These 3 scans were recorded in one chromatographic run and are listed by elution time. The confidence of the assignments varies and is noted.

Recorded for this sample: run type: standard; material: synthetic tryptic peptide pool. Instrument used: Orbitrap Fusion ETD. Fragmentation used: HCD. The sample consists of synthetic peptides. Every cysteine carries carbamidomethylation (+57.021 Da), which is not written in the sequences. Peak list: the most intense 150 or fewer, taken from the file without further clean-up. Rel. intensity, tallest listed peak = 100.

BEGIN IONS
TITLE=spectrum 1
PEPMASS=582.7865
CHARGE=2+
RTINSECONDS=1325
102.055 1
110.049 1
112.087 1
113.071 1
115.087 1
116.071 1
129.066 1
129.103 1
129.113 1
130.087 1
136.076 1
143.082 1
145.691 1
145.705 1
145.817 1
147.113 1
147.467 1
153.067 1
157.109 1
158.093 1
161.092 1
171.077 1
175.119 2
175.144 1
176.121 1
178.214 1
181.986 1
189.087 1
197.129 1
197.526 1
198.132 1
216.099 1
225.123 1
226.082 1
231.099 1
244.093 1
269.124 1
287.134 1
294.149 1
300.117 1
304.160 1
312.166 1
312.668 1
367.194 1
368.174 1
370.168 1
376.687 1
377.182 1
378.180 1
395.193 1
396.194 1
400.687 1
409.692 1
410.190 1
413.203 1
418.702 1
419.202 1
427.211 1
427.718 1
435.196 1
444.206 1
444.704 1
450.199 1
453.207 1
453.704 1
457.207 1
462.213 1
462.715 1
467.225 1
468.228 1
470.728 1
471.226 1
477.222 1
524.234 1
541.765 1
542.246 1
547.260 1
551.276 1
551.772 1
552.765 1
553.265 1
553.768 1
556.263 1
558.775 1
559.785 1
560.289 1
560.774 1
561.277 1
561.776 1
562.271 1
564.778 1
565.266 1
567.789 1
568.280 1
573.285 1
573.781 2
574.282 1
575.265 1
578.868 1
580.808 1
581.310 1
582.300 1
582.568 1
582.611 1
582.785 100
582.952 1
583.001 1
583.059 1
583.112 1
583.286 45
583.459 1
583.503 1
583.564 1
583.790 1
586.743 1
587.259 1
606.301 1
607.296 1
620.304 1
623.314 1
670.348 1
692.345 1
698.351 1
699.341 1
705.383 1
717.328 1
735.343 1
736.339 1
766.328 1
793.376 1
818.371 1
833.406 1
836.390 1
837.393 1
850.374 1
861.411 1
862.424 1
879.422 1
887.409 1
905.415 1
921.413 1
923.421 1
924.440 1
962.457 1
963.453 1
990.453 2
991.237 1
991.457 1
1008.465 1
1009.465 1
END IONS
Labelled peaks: [(175.119, "y1"), (304.160, "y2"), (467.225, "y3"), (376.687, "y5^2"), (427.211, "y6^2"), (470.728, "y7^2"), (225.123, "b2"), (413.203, "b4"), (542.246, "b5"), (698.351, "b6"), (861.411, "b7"), (990.453, "b8"), (157.109, "y1-H2O"), (158.093, "y1-NH3"), (287.134, "y2-NH3"), (450.199, "y3-NH3"), (606.301, "y4-NH3"), (735.343, "y5-NH3"), (368.174, "y5-NH3^2"), (836.390, "y6-NH3"), (418.702, "y6-NH3^2"), (923.421, "y7-NH3"), (462.213, "y7-NH3^2"), (395.193, "b4-H2O"), (524.234, "b5-H2O"), (197.129, "a2"), (670.348, "a6"), (833.406, "a7"), (962.457, "a8"), (573.781, "precursor-H2O^2"), (582.785, "precursor^2"), (161.092, "int. ST-CO"), (171.077, "int. ST-H2O"), (189.087, "int. ST"), (231.099, "int. TE"), (102.055, "Imm-E"), (112.087, "Imm-R-NH3"), (129.113, "Imm-R"), (136.076, "Imm-Y"), (176.121, "y1 iso1"), (198.132, "a2 iso1"), (396.194, "b4-H2O iso1"), (419.202, "y6-NH3^2 iso1"), (427.718, "y6^2 iso1"), (462.715, "y7-NH3^2 iso1"), (468.228, "y3 iso1"), (471.226, "y7^2 iso1"), (574.282, "precursor-H2O^2 iso1"), (607.296, "y4-NH3 iso1"), (736.339, "y5-NH3 iso1"), (837.393, "y6-NH3 iso1"), (862.424, "b7 iso1"), (924.440, "y7-NH3 iso1"), (963.453, "a8 iso1"), (991.457, "b8 iso1")]
Shortlist: {"[-17.0265]-QISTERYER": "95%"}

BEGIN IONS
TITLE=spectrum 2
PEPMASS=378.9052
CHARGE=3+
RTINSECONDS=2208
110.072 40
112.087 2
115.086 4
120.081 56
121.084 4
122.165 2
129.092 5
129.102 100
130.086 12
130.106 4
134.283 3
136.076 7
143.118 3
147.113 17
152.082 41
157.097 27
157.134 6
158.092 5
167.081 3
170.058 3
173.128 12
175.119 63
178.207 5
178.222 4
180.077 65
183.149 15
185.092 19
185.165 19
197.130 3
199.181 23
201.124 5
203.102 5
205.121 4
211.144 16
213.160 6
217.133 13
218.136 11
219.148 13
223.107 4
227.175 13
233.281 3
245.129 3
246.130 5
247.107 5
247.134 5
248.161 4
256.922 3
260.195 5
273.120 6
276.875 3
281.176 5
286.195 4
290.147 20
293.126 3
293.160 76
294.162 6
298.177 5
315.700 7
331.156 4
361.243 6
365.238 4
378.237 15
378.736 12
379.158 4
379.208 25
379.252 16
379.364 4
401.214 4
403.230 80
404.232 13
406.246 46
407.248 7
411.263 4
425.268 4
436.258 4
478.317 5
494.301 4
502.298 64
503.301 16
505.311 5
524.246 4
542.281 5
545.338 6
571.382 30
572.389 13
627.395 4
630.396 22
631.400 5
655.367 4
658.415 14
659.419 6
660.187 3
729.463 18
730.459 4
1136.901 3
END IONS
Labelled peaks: no assignments
Shortlist: not identified

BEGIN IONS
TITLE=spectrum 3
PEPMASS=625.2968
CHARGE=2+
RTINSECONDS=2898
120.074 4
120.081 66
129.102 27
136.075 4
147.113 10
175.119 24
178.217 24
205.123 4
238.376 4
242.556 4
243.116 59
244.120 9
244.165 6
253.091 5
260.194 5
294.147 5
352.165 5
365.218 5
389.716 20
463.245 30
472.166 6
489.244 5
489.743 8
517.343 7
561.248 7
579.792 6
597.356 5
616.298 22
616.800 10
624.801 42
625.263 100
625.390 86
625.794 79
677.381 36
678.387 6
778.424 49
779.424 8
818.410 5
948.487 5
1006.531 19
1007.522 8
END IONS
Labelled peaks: no assignments
Shortlist: not identified